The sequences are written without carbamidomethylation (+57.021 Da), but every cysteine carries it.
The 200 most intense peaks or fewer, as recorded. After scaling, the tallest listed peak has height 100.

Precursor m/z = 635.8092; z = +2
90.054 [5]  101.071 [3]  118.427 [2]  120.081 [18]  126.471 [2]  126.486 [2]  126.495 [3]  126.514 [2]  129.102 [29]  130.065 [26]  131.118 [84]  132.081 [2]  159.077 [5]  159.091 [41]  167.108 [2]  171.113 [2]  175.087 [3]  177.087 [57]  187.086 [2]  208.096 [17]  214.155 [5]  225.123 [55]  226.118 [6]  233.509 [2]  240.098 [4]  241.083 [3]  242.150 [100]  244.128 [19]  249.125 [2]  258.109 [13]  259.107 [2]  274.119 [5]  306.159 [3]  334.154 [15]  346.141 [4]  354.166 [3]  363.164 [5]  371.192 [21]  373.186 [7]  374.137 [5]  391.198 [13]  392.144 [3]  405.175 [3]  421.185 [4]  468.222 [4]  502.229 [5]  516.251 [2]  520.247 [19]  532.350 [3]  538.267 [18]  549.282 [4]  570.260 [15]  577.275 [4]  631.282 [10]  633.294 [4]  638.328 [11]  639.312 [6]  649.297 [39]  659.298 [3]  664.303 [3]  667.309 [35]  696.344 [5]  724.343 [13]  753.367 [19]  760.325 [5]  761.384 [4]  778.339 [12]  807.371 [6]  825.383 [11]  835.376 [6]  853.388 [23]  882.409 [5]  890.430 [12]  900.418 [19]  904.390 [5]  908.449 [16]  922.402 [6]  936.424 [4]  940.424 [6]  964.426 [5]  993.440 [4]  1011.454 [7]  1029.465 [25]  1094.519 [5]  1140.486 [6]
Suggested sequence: LQEFDKFWSA
Reliability: high
Molecular formula: C61H83N13O17
Monoisotopic mass: 1269.6030 Da
Precursor mass error: +0.7 ppm
Matched intensity: 56%
Cleavages seen: 8 of 9
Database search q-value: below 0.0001
Neutral mass: 1269.604 Da
Annotated peaks: 90.054 = y_1, 101.071 = Imm-Q, 120.081 = Imm-F, 159.077 = y_2-H2O, 159.091 = Imm-W, 177.087 = y_2, 214.155 = a_2, 225.123 = b_2-NH3, 240.098 = int(QE-H2O), 242.150 = b_2, 244.128 = int(DK), 258.109 = int(QE), 274.119 = int(WS), 306.159 = int(FW-CO), 334.154 = int(FW), 354.166 = b_3-NH3, 363.164 = y_3, 371.192 = b_3, 374.137 = int(EFD-H2O), 391.198 = int(FDK), 392.144 = int(EFD), 405.175 = int(QEF), 421.185 = int(FWS), 538.267 = int(FDKF), 549.282 = int(KFWS), 570.260 = y_9-H2O++, 577.275 = int(DKFW), 633.294 = b_5, 638.328 = y_5, 753.367 = y_6, 761.384 = b_6, 882.409 = y_7-H2O, 890.430 = b_7-H2O, 900.418 = y_7, 908.449 = b_7, 1011.454 = y_8-H2O, 1029.465 = y_8, 1094.519 = b_8, 1140.486 = y_9-NH3

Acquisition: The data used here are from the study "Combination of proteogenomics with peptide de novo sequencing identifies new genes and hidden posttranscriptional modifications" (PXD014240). Species sampled: Sordaria macrospora. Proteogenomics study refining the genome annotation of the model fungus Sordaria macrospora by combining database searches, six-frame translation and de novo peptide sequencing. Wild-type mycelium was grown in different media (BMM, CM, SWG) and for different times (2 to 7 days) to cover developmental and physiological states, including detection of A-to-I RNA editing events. Experimental condition: strain: R19027 (wild type); genotype: wild type; genome: PRJNA391581; material: mycelium; time: 7 days; medium: BMM liquid medium; method: trypsin digestion, pH 8. The protease here was trypsin.